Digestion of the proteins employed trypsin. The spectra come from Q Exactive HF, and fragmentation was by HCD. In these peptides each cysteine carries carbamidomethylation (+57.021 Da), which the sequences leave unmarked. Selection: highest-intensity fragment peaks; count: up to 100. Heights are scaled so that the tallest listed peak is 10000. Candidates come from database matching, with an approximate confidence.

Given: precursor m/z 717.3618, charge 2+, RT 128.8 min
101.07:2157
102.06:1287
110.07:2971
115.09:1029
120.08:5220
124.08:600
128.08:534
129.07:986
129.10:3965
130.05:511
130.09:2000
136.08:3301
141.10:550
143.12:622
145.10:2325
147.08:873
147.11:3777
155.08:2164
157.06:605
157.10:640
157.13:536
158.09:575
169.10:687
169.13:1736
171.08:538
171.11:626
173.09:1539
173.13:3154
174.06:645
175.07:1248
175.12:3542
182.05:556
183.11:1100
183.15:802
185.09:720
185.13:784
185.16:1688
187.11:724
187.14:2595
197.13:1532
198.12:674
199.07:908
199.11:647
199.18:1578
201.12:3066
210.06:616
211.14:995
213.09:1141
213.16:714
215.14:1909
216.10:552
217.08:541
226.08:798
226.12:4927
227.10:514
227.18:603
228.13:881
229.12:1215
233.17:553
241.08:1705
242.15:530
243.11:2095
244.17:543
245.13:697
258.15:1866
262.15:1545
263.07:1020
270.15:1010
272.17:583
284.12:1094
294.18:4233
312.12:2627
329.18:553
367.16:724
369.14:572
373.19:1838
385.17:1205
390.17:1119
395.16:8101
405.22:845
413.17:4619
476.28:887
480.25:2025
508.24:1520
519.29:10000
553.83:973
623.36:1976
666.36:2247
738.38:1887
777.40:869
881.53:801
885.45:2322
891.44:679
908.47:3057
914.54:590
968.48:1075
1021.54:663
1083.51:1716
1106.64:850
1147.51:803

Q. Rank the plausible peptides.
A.
- (pyro)-QEATINQFPQFK | 0.99

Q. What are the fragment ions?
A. 147.11: y1; 294.18: y2; 519.29: y4; 666.36: y5; 908.47: y7; 1021.54: y8; 241.08: b2; 312.12: b3; 413.17: b4; 129.10: y1-H2O; 130.09: y1-NH3; 405.22: y3-NH3; 777.40: y6-NH3; 891.44: y7-NH3; 395.16: b4-H2O; 508.24: b5-H2O; 213.09: a2; 284.12: a3; 385.17: a4; 329.18: internal TIN; 373.19: internal QFP; 390.17: internal NQF; 101.07: imm. Q; 102.06: imm. E; 120.08: imm. F